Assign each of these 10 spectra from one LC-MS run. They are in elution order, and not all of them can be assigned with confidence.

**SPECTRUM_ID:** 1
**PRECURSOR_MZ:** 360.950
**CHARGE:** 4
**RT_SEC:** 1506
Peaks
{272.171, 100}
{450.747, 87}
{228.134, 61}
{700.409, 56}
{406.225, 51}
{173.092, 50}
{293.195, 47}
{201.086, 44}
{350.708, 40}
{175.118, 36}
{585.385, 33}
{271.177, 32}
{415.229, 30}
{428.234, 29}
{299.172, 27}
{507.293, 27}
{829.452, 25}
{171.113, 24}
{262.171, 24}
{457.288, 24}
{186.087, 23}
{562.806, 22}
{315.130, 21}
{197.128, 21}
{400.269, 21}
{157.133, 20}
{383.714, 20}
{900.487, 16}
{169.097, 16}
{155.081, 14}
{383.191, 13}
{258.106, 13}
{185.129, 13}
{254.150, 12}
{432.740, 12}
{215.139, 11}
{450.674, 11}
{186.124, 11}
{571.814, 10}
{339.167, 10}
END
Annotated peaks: LA-CO internal (157.133), b2 (171.113), AE-CO internal (173.092), y1 (175.118), LA internal (185.129), GGA internal (186.087), AE internal (201.086), b3 (228.134), GAE internal (258.106), a4 (271.177), y2 (272.171), y4^2+ (293.195), b4 (299.172), GGAE internal (315.130), y5^2+ (350.708), y6-H2O^2+ (406.225), y6^2+ (415.229), y7^2+ (450.747), y3 (457.288), y8^2+ (507.293), y9-H2O^2+ (562.806), y9^2+ (571.814), y4 (585.385), y5 (700.409), y6 (829.452), y7 (900.487)
Candidate sequences:
- LGGAELAEDKK[Carbamidomethyl]PR	50%
- LGGAELAEDK[Carbamidomethyl]KPR	25%
- anything else	25%

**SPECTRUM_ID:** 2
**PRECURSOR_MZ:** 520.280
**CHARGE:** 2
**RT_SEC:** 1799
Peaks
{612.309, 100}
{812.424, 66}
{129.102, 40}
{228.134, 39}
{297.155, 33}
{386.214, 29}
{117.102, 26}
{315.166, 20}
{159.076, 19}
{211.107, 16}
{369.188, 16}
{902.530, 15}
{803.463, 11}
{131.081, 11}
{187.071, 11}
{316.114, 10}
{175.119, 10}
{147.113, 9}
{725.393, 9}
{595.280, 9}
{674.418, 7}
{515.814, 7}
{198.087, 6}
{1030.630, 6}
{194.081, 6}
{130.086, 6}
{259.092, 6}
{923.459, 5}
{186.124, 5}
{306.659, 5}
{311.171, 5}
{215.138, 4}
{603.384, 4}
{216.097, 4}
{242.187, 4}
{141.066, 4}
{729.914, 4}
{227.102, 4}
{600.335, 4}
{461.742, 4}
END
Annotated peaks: y1 (175.119), QS-H2O internal (198.087), b2-NH3 (211.107), QS internal (216.097), PE internal (227.102), b2 (228.134), b3-H2O (297.155), y5^2+ (306.659), b3 (315.166), y3-NH3 (369.188), y3 (386.214), y8-H2O^2+ (461.742), y5-NH3 (595.280), y5 (612.309), y6 (725.393), y7 (812.424), y8-NH3 (923.459)
Candidate sequences:
- VQSIPEPNR	99%
Explained intensity: 63% | Backbone bonds with an ion: 5 of 8

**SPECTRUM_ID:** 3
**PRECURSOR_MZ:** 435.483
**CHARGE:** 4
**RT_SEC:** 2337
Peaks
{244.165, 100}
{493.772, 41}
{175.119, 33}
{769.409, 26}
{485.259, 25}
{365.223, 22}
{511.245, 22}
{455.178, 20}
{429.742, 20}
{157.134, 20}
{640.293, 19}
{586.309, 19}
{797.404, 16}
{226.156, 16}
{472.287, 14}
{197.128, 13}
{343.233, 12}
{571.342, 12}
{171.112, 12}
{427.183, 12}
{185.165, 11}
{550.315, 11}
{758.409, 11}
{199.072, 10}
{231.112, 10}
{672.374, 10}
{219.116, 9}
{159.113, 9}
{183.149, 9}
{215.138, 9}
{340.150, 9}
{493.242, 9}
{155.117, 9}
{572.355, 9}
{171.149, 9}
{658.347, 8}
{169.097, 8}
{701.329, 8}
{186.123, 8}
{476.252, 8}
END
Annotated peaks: y1 (175.119), y6^2+ (365.223), y7^2+ (429.742), y4 (472.287), y8-NH3^2+ (485.259), b5-H2O (493.242), y8^2+ (493.772), b5 (511.245), y9^2+ (550.315), b6 (640.293)
Candidate sequences:
- [Glu->pyro-Glu]-EGDKVEIQETRPLSR	70%
- anything else	30%

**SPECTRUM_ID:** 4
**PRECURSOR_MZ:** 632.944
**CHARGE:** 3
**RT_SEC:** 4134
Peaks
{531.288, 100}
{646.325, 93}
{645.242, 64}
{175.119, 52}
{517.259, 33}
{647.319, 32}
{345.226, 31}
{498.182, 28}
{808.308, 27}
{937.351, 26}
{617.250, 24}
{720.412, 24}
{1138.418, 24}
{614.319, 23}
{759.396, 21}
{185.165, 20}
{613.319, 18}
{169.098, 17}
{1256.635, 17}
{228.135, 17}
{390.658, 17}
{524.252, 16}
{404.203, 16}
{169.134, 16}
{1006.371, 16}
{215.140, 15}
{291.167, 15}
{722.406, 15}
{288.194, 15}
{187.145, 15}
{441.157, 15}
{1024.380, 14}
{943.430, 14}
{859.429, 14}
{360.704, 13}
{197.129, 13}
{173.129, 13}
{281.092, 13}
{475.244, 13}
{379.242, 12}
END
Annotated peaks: y1 (175.119), NL internal (228.135), y3 (345.226), b3 (441.157), b4 (498.182), y5 (531.288), b10-H2O^2+ (617.250), b5 (645.242), y6 (646.325), y7 (759.396), b6 (808.308), b7 (937.351), y9-NH3 (943.430), b8-H2O (1006.371), b8 (1024.380), b9 (1138.418)
Candidate sequences:
- [Carbamidomethyl]-MDHGFYESNLDGEGLR	35%
- MDH[Carbamidomethyl]GFYESNLDGEGLR	30%
- anything else	35%

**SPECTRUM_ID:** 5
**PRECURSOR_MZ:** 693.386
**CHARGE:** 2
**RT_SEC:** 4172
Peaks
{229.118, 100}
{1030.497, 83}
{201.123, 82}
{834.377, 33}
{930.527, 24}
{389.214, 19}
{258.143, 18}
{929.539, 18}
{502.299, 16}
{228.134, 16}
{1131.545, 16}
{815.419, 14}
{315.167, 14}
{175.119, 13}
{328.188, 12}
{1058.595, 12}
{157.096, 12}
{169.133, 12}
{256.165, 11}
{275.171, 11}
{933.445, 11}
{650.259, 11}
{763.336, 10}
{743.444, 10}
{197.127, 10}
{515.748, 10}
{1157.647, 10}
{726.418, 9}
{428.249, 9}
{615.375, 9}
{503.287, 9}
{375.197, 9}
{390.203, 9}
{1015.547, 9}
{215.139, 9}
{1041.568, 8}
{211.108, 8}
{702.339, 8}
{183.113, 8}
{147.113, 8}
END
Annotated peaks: y1 (147.113), a2 (201.123), b2-H2O (211.108), VQ internal (228.134), b2 (229.118), y2-NH3 (258.143), y2 (275.171), SVQ internal (315.167), b3 (328.188), y3 (389.214), SVQI internal (428.249), y4 (502.299), y5 (615.375), y6-NH3 (726.418), y6 (743.444), y8 (929.539), y9-NH3 (1041.568), y9 (1058.595), y10 (1157.647)
Candidate sequences:
- VEVQ[Deamidated]SVQILNQK	75%
- VEVQSVQ[Deamidated]ILNQK	10%
- anything else	15%

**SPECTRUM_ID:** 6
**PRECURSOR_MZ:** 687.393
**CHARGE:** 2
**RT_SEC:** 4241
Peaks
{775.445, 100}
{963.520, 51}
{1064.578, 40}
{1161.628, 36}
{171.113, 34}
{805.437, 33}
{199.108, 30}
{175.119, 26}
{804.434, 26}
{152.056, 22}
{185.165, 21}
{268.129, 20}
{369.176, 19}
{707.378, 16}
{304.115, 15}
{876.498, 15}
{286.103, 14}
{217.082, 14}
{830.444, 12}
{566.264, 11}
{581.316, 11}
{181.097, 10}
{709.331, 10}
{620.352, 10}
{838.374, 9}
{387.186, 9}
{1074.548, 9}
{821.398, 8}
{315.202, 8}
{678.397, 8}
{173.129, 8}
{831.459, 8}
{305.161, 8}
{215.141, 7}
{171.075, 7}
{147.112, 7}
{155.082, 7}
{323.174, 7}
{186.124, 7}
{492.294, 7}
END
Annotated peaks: PG internal (155.082), VA internal (171.113), y1 (175.119), PT-H2O internal (181.097), a2 (185.165), PT internal (199.108), PTST internal (387.186), y11^2+ (581.316), y6 (678.397), y7 (775.445), y8 (876.498), y9 (963.520), y10 (1064.578), y11 (1161.628)
Candidate sequences:
- LVPTSTPGYIVAR	99%
Explained intensity: 55% | Backbone bonds with an ion: 7 of 12

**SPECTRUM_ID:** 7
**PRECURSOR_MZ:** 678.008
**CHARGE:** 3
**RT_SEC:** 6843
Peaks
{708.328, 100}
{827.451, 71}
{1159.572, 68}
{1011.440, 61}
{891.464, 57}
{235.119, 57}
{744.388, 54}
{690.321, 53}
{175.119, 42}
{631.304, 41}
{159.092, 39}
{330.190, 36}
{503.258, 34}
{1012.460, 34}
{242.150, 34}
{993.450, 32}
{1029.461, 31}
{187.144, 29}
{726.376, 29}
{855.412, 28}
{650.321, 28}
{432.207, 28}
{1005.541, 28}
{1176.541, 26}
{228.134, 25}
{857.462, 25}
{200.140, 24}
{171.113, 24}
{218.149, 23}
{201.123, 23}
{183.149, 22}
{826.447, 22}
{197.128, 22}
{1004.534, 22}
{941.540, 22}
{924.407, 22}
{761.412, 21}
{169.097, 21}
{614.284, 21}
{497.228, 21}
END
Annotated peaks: no assignments
Candidate sequences: no reliable match

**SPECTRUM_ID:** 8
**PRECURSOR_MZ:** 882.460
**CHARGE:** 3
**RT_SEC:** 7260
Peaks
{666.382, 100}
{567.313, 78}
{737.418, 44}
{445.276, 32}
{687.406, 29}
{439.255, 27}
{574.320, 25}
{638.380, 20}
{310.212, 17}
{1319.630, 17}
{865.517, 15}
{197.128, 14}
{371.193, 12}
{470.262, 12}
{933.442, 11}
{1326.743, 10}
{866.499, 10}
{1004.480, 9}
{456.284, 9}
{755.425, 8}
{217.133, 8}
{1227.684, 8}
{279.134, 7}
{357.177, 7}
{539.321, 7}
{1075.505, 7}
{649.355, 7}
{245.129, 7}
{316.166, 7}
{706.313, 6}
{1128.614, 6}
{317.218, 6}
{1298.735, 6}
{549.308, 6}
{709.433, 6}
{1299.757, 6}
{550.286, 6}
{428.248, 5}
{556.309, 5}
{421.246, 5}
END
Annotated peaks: y2-NH3 (245.129), y6 (706.313), y9 (933.442), y10 (1004.480), y11 (1075.505), b10 (1128.614), b11 (1227.684), y13 (1319.630), b12 (1326.743)
Candidate sequences:
- ADYPTRPITLVVPFAAGGISDNQSR	90%
Explained intensity: 13% | Backbone bonds with an ion: 7 of 24

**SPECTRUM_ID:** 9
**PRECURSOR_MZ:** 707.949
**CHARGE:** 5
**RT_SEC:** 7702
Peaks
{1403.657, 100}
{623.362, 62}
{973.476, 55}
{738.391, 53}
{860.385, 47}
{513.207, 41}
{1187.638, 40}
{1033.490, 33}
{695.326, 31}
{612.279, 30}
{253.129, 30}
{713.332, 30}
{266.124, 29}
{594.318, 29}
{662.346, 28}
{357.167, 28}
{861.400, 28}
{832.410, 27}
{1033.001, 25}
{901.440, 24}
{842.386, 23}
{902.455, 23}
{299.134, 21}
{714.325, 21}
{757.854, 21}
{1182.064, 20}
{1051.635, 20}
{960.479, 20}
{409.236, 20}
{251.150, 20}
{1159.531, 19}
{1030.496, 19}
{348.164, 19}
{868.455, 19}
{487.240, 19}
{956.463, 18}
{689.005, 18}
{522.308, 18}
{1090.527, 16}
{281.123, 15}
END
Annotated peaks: IH internal (251.150), y2 (253.129), HQ internal (266.124), PSN-H2O internal (281.123), PSN internal (299.134), b6-H2O^2+ (348.164), b6^2+ (357.167), y3 (409.236), PDYH internal (513.207), y4 (522.308), PDYHV internal (612.279), y5 (623.362), PWIHQ internal (662.346), y16^3+ (689.005), b6-H2O (695.326), b6 (713.332), y6 (738.391), y12-NH3^2+ (757.854), y7 (901.440), y8 (1030.496), y16^2+ (1033.001), y9 (1159.531), y19^2+ (1182.064), y11 (1403.657)
Candidate sequences:
- VTPDYHVTFLPSNPWIHQPFEEYDTLRPH	90%
Explained intensity: 62% | Backbone bonds with an ion: 12 of 28

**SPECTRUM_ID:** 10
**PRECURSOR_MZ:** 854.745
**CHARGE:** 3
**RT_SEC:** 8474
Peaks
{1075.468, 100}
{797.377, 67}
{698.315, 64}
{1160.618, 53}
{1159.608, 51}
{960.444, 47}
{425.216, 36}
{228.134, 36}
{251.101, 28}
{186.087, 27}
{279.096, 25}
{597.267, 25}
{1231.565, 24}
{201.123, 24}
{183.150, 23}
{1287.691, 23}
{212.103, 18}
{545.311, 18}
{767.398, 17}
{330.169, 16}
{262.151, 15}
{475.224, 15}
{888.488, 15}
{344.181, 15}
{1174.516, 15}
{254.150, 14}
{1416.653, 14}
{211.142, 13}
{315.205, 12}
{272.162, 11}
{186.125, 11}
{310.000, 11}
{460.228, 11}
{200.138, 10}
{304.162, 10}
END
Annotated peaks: GQ internal (186.087), VT internal (201.123), TGL-H2O internal (254.150), y2 (262.151), TGL internal (272.162), N[Deamidated]Y internal (279.096), VTE internal (330.169), TEL internal (344.181), y3 (425.216), b5 (460.228), TELM internal (475.224), y5 (597.267), y6 (698.315), y7 (797.377), y8 (960.444), y9 (1075.468), y10 (1174.516), y11 (1231.565), y13 (1416.653)
Candidate sequences:
- MGTGLLVTELMGQGVN[Deamidated]YVTGDYSR	90%
Explained intensity: 62% | Backbone bonds with an ion: 11 of 23

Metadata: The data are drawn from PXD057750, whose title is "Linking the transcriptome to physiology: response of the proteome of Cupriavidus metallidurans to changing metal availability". Sample from Cupriavidus metallidurans CH34. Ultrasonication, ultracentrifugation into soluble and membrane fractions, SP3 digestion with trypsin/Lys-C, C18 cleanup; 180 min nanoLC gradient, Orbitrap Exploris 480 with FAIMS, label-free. The proteins had been digested by trypsin. Peptides were fragmented with HCD and the spectra were recorded on Orbitrap Exploris 480.